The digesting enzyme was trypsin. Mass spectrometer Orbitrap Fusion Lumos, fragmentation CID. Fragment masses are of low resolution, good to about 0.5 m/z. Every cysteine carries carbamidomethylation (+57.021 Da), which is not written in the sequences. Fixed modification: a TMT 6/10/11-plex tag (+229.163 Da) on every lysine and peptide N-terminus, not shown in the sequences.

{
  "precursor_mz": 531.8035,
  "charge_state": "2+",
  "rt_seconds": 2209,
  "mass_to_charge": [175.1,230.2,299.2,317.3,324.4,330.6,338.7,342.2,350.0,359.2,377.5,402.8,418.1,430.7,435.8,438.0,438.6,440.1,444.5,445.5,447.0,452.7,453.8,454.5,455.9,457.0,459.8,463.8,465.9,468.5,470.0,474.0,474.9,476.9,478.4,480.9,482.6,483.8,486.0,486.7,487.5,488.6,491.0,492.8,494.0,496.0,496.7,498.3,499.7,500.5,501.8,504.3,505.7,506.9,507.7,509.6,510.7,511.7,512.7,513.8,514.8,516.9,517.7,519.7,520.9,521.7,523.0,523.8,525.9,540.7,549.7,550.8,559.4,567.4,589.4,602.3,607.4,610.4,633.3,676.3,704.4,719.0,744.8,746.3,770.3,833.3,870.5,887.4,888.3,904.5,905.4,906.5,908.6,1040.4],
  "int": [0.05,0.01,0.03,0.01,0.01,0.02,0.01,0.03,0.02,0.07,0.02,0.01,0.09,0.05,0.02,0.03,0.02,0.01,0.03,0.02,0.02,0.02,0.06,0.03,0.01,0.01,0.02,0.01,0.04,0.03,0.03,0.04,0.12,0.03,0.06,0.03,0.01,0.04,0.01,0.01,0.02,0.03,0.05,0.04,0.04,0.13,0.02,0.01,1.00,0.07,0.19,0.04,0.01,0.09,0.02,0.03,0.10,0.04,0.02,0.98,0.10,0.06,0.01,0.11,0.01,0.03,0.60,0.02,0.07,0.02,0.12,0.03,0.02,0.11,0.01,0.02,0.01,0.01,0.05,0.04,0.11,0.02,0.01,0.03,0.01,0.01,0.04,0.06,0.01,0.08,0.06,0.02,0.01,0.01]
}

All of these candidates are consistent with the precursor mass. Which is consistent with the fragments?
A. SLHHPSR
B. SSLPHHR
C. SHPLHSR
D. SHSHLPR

A.

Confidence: high
Peak annotations:
y1 +R 175.1
y3 +PS 359.2
y5 +HH 633.3
y6 +L 746.3
b3 +SLH 567.4
b4 +H 704.4
y3-NH3 342.2
y4-H2O 478.4
b6-H2O 870.5
parent-H2O(2+) 523.0